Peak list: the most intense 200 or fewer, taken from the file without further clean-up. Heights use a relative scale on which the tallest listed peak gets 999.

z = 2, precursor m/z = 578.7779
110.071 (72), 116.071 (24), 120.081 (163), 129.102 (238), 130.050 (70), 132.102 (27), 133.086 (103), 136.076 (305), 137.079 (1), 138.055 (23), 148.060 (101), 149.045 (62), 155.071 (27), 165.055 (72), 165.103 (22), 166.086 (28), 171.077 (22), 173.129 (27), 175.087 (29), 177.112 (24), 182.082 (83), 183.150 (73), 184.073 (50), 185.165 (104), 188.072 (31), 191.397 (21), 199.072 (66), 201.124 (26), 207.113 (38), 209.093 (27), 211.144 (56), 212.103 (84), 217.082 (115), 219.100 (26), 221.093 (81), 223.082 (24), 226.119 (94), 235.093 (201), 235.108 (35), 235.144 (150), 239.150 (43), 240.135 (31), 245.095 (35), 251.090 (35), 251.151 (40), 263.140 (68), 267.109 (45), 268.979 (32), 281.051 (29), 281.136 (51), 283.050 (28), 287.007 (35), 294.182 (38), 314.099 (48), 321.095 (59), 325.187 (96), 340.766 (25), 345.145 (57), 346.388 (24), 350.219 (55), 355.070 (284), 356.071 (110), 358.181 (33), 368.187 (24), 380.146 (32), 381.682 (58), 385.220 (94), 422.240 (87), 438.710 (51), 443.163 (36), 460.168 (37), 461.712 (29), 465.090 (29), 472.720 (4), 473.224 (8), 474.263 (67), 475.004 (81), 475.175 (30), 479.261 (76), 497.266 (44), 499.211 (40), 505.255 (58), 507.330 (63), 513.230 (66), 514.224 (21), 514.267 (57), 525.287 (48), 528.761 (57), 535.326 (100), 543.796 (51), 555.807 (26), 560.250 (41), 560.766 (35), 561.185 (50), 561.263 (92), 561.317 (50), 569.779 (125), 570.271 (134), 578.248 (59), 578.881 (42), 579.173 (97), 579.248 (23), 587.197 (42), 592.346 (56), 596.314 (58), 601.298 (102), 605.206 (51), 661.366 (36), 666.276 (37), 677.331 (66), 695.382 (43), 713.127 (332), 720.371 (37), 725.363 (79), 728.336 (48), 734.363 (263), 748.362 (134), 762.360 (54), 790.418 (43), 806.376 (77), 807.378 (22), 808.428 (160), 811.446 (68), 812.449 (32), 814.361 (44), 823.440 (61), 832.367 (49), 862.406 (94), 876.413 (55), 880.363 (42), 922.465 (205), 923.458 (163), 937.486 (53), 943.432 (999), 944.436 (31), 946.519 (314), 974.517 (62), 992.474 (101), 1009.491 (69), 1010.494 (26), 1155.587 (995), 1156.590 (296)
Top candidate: IPNPIGSENSE
Conf.: 99%
PTMs: none
Monoisotopic mass: 1155.5408 Da
Mass error: +0.4 ppm
Backbone bonds with an ion: 8 of 10
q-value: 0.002
Protein match: Alpha-S1-casein (CSN1S1, P02662)
Neutral mass: 1155.541 Da
Peak labels: 130.050 (y1-H2O), 148.060 (y1), 183.150 (a2), 211.144 (b2), 217.082 (y2-H2O), 235.093 (y2), 325.187 (b3), 422.240 (b4), 460.168 (y4-H2O), 507.330 (a5), 535.326 (b5), 570.271 (parent-NH3++), 592.346 (b6), 605.206 (y6-NH3), 661.366 (b7-H2O), 808.428 (b8), 814.361 (y8-H2O), 832.367 (y8), 922.465 (b9), 992.474 (b10-NH3), 1009.491 (b10), 1010.494 (b10 13C)
Likely co-fragmented peptide: VIHEKGFYY [z=2] - 182.082 (y1), 345.145 (y2), 350.219 (b3), 479.261 (b4), 677.331 (y5), 806.376 (y6), 811.446 (b7), 943.432 (y7), 974.517 (b8)

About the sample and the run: Species of origin: Homo sapiens. Experimental condition: material: primary tumor tissue (colon); clinical group: mucinous adenocarcinoma; extract: HLA class I peptides (W6/32 immunoprecipitation). Data were acquired on peptides that had not been treated with a protease. Instrument of acquisition: Orbitrap Ascend.